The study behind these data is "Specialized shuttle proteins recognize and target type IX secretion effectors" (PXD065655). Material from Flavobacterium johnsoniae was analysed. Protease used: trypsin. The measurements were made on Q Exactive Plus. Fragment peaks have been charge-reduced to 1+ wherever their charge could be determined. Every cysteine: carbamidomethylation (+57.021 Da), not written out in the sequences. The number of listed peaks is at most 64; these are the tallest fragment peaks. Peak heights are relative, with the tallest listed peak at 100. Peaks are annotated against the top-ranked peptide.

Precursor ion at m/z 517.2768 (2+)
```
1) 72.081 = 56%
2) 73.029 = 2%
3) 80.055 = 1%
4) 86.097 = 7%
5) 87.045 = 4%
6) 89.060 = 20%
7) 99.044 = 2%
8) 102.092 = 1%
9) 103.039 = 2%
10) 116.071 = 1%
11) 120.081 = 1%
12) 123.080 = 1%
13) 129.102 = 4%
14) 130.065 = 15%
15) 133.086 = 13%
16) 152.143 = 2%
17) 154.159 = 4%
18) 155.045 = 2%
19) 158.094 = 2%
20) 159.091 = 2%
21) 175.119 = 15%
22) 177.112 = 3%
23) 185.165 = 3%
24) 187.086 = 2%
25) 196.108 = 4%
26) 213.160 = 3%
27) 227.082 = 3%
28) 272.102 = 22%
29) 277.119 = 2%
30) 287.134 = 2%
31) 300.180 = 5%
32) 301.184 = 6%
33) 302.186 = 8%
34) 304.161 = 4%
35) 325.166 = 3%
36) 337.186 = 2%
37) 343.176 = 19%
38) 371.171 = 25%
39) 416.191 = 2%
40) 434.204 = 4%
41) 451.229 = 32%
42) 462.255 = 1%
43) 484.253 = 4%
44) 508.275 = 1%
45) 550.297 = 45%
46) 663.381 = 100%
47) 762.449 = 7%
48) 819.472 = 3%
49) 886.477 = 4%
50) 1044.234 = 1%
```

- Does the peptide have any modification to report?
  Yes: formylation on the N-terminus.

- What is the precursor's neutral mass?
  It is 1032.539 Da, since (m/z − 1.00728) × 2 gives that value.

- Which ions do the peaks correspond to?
  72.081 = V immonium, 86.097 = L/I immonium, 120.081 = F immonium, 158.094 = y1-NH3, 159.091 = W immonium, 175.119 = y1, 185.165 = int. VL-CO, 187.086 = a1, 213.160 = int. VL, 272.102 = b2, 277.119 = int. FE, 287.134 = y2-NH3, 304.161 = y2, 343.176 = a3, 371.171 = b3, 434.204 = y3-NH3, 451.229 = y3, 484.253 = b4, 508.275 = precursor-H2O 2+, 550.297 = y4, 663.381 = y5, 762.449 = y6, 819.472 = y7

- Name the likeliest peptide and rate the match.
  [Formyl]-WGVLVFER, probability 90%

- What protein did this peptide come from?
  Conserved repeat domain protein (Fjoh_3952, A5FCV7), residues 3129 to 3136.

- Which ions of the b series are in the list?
  b2, b3 and b4.

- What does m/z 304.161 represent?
  The peak at m/z 304.161 comes from y2, that is, the last 2 residues (ER), charge 1+.

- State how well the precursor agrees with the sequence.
  m/z (calc) = 517.2769; error = -0.2 ppm.